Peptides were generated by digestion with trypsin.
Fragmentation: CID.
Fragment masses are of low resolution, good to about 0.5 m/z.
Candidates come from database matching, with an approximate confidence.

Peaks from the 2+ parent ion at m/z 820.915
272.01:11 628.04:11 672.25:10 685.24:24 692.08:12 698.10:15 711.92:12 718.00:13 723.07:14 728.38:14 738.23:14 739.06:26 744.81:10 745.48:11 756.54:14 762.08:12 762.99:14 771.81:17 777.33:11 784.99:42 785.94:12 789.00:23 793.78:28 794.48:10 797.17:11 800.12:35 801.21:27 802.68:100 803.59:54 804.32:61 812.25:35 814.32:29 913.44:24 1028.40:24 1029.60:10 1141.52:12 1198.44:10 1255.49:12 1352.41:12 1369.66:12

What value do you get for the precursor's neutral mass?
Mass (neutral) 1639.815 Da, computed as (m/z − 1.00728) × 2.

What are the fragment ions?
272.01: y2
672.25: y13^2
685.24: y6
728.38: b8
812.25: parent-H2O^2
814.32: y7
913.44: y8
1028.40: y9
1029.60: y9 iso1
1141.52: y10
1198.44: y11
1255.49: y12
1369.66: b14

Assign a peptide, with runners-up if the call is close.
1. LGQSGGLDVEGNELPR: 99%

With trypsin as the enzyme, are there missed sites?
Missed cleavages: none.

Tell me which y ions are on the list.
y2, y6, y7, y8, y9, y10, y11, y12 and y13.